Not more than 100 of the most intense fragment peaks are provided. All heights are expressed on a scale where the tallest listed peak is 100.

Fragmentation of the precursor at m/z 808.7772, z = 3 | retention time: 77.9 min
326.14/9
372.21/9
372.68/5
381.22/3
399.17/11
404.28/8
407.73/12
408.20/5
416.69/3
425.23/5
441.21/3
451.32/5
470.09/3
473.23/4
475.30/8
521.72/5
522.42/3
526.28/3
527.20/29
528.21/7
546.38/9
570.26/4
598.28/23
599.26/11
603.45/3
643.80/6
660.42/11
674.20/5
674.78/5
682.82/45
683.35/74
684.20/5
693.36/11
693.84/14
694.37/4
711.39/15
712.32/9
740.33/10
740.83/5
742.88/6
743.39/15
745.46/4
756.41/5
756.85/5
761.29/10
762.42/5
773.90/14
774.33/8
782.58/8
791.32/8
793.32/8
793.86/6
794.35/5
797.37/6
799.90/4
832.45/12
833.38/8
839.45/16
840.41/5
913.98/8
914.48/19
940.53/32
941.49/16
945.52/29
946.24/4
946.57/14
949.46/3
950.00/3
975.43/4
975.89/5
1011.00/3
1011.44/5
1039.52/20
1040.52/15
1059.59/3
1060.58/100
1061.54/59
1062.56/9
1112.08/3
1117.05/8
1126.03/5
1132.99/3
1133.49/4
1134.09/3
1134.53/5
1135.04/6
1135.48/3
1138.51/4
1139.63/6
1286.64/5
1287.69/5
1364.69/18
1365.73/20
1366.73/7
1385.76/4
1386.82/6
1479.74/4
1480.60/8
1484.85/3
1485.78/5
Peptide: [TMTpro]-VAAGGTALDPEVVTQLAGASHR
Match confidence: 0.99
Chemical formula: C98[13C]7H175N29[15N]2O34 | Calculated monoisotopic mass: 2423.3093 Da | Bond coverage: 16 of 21 | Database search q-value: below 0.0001 | Source protein: Putative two-component system response regulator (KY5_7698c, A0A291QMH9) | Order taken from the database: A7-L8, P10-E11, G18-A19, S20-R22
Peak labels: 399.17 y3 | 527.20 y5 | 598.28 y6 | 711.39 y7 | 839.45 y8 | 940.53 y9 | 1039.52 y10 | 1138.51 y11 | 1364.69 y13 | 683.35 y13++ | 1479.74 y14 | 740.33 y14++ | 975.43 y20++ | 1011.00 y21++ | 404.28 b1 | 475.30 b2 | 546.38 b3 | 603.45 b4 | 660.42 b5 | 761.29 b6 | 945.52 b8 | 1060.58 b9 | 1286.64 b11 | 643.80 b11++ | 1385.76 b12 | 693.84 b12++ | 1484.85 b13 | 742.88 b13++ | 914.48 b16++ | 949.46 b17++ | 1139.63 b10-H2O | 832.45 b7 or y16++ | 528.21 y5 13C | 599.26 y6 13C | 762.42 b6 13C | 840.41 y8 13C | 941.49 y9 13C | 1040.52 y10 13C | 1061.54 b9 13C

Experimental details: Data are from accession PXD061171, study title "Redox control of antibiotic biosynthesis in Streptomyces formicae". This sample is of Streptomyces formicae origin. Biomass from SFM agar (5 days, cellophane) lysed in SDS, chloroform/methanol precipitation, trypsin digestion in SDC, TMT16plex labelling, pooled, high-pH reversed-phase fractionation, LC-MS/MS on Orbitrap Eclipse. The protease used was trypsin. Spectra were acquired by CID fragmentation; the instrument was Orbitrap Eclipse. Low-resolution MS/MS; allow 0.5 m/z on fragment masses.